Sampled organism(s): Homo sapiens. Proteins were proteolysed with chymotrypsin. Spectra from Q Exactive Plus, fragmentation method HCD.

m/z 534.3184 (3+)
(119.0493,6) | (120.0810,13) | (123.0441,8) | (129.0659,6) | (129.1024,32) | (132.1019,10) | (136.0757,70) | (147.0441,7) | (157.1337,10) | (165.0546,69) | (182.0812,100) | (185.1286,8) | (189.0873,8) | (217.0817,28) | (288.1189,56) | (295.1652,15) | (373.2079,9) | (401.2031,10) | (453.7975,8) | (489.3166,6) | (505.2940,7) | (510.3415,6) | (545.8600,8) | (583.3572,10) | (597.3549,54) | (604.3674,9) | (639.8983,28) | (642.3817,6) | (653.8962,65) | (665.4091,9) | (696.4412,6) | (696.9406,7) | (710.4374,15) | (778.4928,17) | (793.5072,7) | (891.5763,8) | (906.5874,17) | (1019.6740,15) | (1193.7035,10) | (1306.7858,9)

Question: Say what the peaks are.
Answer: 182.08 -> y(1), 295.17 -> y(2), 217.08 -> b(2), 288.12 -> b(3), 401.20 -> b(4), 642.38 -> b(6), 505.29 -> b(9)^2+, 1193.70 -> b(11), 597.35 -> b(11)^2+, 1306.79 -> b(12), 653.90 -> b(12)^2+, 710.44 -> b(13)^2+, 189.09 -> a(2), 373.21 -> a(4), 157.13 -> internal AI-CO, 185.13 -> internal AI, 136.08 -> imm Y

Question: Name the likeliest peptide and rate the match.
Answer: TDAIKLNPRLAILY
Confidence in the match: 99%